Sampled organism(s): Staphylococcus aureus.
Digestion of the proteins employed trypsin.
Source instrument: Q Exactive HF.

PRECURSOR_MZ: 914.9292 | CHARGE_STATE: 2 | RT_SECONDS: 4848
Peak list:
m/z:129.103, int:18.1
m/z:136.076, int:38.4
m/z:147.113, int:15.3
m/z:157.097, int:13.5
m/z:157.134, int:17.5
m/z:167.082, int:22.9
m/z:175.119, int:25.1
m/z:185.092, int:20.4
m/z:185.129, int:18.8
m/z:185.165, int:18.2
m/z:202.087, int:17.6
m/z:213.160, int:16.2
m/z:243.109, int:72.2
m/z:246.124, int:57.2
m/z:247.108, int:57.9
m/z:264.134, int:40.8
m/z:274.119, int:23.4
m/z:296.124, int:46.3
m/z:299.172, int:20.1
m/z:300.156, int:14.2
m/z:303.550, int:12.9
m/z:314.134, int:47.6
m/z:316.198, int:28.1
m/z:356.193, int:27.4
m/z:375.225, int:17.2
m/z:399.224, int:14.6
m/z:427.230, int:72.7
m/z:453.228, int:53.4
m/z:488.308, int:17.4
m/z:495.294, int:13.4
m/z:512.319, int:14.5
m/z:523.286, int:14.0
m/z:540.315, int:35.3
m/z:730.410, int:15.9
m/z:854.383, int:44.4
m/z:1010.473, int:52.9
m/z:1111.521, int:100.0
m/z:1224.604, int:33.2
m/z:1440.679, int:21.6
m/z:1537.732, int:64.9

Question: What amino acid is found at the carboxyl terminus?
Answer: R (arginine).

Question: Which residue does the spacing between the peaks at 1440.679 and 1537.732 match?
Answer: Gap of 97.053 observed, consistent with residue mass 97.053 for proline (P).

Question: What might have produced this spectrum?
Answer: QYPSEITGVTNADFMR [99%]

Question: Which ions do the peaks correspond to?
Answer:
136.08  imm. Y
175.12  y1
264.13  a2
274.12  b2-18
296.12  int(PSE-18)
314.13  int(PSE)
453.23  y3
854.38  y7
1010.47  y9
1111.52  y10
1224.60  y11
1440.68  y13
1537.73  y14

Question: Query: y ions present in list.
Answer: y1, y3, y7, y9, y10, y11, y13 and y14.